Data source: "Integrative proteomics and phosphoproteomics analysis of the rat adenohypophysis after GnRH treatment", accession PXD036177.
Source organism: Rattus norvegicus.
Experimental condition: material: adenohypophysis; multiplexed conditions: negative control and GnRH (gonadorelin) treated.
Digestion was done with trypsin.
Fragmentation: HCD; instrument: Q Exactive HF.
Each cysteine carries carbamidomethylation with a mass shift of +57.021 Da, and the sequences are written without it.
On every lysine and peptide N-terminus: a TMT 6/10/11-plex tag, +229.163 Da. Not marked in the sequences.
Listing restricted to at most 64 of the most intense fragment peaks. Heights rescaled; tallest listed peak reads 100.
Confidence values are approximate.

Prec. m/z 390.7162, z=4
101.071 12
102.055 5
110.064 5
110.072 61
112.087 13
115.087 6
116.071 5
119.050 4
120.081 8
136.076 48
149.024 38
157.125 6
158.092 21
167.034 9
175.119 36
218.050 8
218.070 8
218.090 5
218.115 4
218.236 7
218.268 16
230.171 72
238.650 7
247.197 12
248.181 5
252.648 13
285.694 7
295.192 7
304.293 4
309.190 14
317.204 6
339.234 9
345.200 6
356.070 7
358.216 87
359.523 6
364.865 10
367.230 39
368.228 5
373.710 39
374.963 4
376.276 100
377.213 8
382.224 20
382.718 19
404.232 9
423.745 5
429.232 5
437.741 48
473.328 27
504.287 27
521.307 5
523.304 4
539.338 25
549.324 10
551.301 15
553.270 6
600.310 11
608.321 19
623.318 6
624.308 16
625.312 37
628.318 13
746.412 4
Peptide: HHLEQM[Oxidation]YK, 0.99
Formula: C64[13C]8H112N16[15N]2O18S
Calculated monoisotopic mass: 1558.8332 Da
Precursor mass error: +1.6 ppm
Intensity explained: 46%
Backbone bonds with an ion: 7 of 7
From protein: Transmembrane protein 201 (Tmem201, D3ZBW3)
Organism: Rattus norvegicus
Observed mass: 1558.836 Da
Order not shown by the fragments: none
Ions assigned: imm Q at 101.071, imm E at 102.055, imm H at 110.072, imm Y at 136.076, intact tag at 230.171, b2²⁺ at 252.648, b3²⁺ at 309.190, a1 at 339.234, b1 at 367.230, b4²⁺ at 373.710, y1 at 376.276, b5-NH3²⁺ at 429.232, b5²⁺ at 437.741, b2 at 504.287, y2 at 539.338, b4 at 746.412